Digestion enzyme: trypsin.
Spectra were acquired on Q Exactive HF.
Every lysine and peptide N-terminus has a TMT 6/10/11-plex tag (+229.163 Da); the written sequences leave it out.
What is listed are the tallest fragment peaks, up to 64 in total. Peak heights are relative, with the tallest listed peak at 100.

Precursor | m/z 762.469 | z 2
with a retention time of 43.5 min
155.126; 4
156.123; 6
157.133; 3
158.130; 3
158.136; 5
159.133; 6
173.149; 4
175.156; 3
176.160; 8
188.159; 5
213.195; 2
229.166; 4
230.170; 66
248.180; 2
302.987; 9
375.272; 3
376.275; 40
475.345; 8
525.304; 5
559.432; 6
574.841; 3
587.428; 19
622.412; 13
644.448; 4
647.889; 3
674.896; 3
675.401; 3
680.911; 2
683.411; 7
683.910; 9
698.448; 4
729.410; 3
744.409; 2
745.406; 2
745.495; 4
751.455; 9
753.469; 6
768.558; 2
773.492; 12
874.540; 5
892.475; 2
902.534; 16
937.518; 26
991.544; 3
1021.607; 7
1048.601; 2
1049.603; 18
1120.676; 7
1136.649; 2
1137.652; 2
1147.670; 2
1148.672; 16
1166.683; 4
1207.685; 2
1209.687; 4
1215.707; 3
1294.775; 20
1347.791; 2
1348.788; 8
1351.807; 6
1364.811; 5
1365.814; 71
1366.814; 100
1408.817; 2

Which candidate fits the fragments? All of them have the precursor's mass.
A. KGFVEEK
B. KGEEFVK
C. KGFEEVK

Candidate B. b and y ions matched to peaks: 6 for A, 13 for B and 9 for C.

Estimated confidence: 0.99
Matched peaks: 230.17 whole tag; 376.28 y1; 937.52 y6; 587.43 b1; 1049.60 b5; 902.53 b4; 1148.67 b6; 622.41 y3; 773.49 b3; 751.46 y4; 475.35 y2; 1120.68 a6; 1021.61 a5; 559.43 a1; 753.47 prec-H2O²⁺; 525.30 b5²⁺; 874.54 a4; 745.50 a3; 644.45 b2; 574.84 b6²⁺